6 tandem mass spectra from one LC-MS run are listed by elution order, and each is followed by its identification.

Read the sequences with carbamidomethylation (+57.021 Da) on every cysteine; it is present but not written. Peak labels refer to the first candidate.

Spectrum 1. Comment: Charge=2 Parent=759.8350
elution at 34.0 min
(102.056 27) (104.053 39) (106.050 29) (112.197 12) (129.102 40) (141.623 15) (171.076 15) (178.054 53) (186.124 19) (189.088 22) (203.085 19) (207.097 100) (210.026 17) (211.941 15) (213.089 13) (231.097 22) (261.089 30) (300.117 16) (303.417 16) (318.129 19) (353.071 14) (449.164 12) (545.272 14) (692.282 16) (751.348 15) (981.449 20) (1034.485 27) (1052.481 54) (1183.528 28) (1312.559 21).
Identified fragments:
mz,ion
102.056,imm(E)
104.053,imm(M)
106.050,y1
186.124,b2
189.088,y2-18
203.085,AM internal
207.097,y2
231.097,TE internal
261.089,ME internal
318.129,y3-18
449.164,y4-18
692.282,y7-18
981.449,b9
1034.485,b10-18
1052.481,b10
1183.528,b11
1312.559,b12
Rank 1: GKYTEETATAMETS (fairly high, 90%)
Theoretical neutral mass: 1517.6556 Da
Intensity explained: 66%
Neutral mass: 1517.655 Da

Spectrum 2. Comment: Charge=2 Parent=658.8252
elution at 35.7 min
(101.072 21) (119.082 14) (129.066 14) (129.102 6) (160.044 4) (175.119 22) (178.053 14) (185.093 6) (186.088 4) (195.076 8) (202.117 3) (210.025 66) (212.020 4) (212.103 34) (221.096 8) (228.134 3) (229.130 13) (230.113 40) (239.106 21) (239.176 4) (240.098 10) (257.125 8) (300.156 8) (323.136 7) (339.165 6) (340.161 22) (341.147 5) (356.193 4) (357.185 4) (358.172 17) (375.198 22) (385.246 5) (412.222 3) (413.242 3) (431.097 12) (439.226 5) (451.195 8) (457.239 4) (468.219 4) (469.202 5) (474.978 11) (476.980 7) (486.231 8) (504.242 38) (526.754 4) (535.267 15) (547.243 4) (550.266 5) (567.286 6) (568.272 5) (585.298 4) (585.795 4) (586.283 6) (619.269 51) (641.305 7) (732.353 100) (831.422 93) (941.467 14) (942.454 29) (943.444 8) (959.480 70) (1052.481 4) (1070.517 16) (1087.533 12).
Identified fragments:
mz,ion
101.072,a2
129.066,b2
175.119,y1
202.117,a3
212.103,b3-18
228.134,QV internal
229.130,QQ-28 internal
230.113,b3
257.125,QQ internal
340.161,b4-18
341.147,b4-17
356.193,QQV internal
357.185,y3-18
358.172,b4
375.198,y3
457.239,TQQV internal
468.219,b5-18
469.202,b5-17
486.231,b5
504.242,y4
535.267,y9-18^2
567.286,b6-18
568.272,b6-17
585.298,b6
585.795,y10-18^2
586.283,y10-17^2
619.269,y5
732.353,y6
831.422,y7
941.467,y8-18
942.454,b9
959.480,y8
1070.517,y9-17
1087.533,y9
Rank 1: GATQQVIDEAER (high, 99%)
Theoretical neutral mass: 1315.6368 Da
Intensity explained: 72%
Neutral mass: 1315.636 Da

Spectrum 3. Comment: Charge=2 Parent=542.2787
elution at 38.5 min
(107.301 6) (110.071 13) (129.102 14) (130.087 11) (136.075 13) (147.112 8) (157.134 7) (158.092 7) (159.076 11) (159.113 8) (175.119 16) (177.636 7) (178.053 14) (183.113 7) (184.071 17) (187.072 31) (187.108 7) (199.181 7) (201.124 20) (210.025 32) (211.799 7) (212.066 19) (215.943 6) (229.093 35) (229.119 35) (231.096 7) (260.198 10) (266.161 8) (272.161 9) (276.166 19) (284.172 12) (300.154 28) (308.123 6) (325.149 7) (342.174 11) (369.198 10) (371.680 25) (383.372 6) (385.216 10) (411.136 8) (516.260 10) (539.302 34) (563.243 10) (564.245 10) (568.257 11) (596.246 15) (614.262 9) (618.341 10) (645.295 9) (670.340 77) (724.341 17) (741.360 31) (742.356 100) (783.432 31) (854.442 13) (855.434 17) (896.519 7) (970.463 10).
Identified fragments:
mz,ion
110.071,imm(H)
129.102,y1-18
130.087,y1-17
147.112,y1
201.124,a2
229.119,b2
266.161,y2-18
284.172,y2
371.680,y6^2
385.216,y3
516.260,y4
596.246,PEMTH internal
645.295,y5
724.341,y6-18
742.356,y6
855.434,y7
970.463,y8
Rank 1: LDIPEMTHK (high, 99%)
Theoretical neutral mass: 1082.5430 Da
Intensity explained: 35%
Neutral mass: 1082.543 Da
Probably co-isolated: GELIMGIGHR, charge 2, m/z 541.79; its peaks: y1 175.119, b2 187.072, b3 300.154, y3 369.198, y5 539.302, y6 670.340, y7 783.432

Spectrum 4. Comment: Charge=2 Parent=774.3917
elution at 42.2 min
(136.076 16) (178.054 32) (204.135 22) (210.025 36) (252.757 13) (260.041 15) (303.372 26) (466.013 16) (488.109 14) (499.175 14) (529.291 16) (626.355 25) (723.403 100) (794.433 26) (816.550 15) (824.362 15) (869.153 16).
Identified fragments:
mz,ion
136.076,imm(Y)
204.135,y2
529.291,y5
626.355,y6
723.403,y7
794.433,y8
Rank 1: VAEQYYAPPPDLGK (fairly high, 90%)
Theoretical neutral mass: 1546.7668 Da
Intensity explained: 49%
Neutral mass: 1546.769 Da

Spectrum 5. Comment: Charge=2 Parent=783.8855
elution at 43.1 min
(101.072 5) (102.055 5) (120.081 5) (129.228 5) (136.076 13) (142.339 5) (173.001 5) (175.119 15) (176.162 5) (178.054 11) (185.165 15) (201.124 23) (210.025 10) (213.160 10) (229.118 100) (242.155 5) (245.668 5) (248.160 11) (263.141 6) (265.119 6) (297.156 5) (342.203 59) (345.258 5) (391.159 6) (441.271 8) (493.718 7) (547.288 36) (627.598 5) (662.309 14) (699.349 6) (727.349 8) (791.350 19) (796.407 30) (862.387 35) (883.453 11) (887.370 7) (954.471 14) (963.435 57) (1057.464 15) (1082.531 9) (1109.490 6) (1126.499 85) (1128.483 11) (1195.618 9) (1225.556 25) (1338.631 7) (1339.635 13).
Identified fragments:
mz,ion
102.055,imm(E)
136.076,imm(Y)
175.119,y1
185.165,LV-28 internal
201.124,a2
213.160,LV internal
229.118,b2
263.141,VY internal
265.119,YT internal
342.203,b3
441.271,b4
547.288,y5
662.309,y6
791.350,y7
862.387,y8
963.435,y9
1109.490,y10-17
1126.499,y10
1225.556,y11
1338.631,y12
Rank 1: VELVYTAEDGSVER (high, 99%)
Theoretical neutral mass: 1565.7573 Da
Intensity explained: 70%
Neutral mass: 1565.756 Da

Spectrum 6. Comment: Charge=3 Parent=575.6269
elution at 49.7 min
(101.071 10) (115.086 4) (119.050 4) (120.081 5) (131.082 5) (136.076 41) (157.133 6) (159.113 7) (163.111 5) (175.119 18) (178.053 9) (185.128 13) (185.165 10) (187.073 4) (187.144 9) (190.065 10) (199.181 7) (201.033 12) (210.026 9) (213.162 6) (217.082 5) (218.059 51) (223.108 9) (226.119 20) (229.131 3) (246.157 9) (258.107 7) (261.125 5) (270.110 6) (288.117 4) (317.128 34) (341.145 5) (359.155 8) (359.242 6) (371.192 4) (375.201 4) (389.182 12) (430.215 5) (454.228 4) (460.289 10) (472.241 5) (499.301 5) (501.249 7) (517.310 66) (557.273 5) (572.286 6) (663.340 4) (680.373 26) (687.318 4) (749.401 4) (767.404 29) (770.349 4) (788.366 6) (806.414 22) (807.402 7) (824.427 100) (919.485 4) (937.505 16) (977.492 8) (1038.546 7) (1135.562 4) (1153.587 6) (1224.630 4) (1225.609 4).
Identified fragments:
mz,ion
136.076,imm(Y)
157.133,IA-28 internal
175.119,y1
185.128,IA internal
185.165,VI-28 internal
187.073,AD internal
190.065,a2
213.162,VI internal
217.082,DT internal
218.059,b2
229.131,y2-17
246.157,y2
258.107,AAD internal
270.110,ADT-18 internal
288.117,ADT internal
317.128,b3
359.155,AADT internal
359.242,y3
371.192,IAAD internal
375.201,y7-18^2
430.215,b4
460.289,y4
499.301,y5-18
501.249,b5
517.310,y5
572.286,b6
663.340,y6-17
680.373,y6
687.318,b7
749.401,y7-18
767.404,y7
770.349,b8-18
788.366,b8
806.414,y8-18
807.402,y8-17
824.427,y8
937.505,y9
1153.587,y11
1224.630,y12
Rank 1: GCVIAADTLGSYGTLAR (high, 99%)
Theoretical neutral mass: 1723.8563 Da
Intensity explained: 77%
Neutral mass: 1723.859 Da

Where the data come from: Protease for the digest: trypsin. Instrument = Q Exactive; fragmentation = HCD.